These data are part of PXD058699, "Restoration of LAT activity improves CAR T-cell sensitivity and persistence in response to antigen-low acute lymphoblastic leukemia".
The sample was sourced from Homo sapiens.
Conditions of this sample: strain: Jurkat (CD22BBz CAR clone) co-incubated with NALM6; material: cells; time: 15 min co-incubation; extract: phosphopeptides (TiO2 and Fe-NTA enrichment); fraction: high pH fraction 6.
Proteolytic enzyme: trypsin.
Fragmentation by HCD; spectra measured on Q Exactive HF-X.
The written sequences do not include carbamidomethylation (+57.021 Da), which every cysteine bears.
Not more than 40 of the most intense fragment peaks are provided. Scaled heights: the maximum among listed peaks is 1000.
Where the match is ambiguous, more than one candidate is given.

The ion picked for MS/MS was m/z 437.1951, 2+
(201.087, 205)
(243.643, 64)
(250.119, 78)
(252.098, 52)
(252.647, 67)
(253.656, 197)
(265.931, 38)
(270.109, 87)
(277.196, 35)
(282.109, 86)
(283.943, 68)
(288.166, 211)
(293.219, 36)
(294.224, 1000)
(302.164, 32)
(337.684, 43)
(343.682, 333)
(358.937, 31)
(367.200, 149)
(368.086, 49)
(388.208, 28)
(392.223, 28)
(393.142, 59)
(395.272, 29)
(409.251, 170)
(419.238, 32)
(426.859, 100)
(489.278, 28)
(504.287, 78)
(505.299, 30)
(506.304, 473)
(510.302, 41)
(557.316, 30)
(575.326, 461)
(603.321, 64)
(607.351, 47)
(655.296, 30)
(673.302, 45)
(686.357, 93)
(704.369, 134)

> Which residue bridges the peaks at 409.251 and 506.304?
Gap 97.053: proline (P), residue mass 97.053.

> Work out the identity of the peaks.
294.224 [y2] | 506.304 [y4] | 575.326 [y5-H3PO4] | 288.166 [y5-H3PO4 2+] | 201.087 [b2] | 253.656 [y4 2+] | 409.251 [y3] | 704.369 [y6-H3PO4] | 270.109 [b3-H3PO4] | 368.086 [b3] | 673.302 [y5] | 277.196 [y2-NH3] | 655.296 [y5-H2O] | 392.223 [y3-NH3] | 388.208 [parent-H3PO4 2+] | 489.278 [y4-NH3]

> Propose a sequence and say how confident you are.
{"AES(ph)PDLR(+6)": "99%"}

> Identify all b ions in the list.
b2 and b3.

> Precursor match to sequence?
Referenced to the computed m/z of 437.1941, the error is +2.3 ppm.

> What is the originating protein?
Pre-mRNA 3'-end-processing factor FIP1 (FIP1L1, Q6UN15), residues 302 to 308.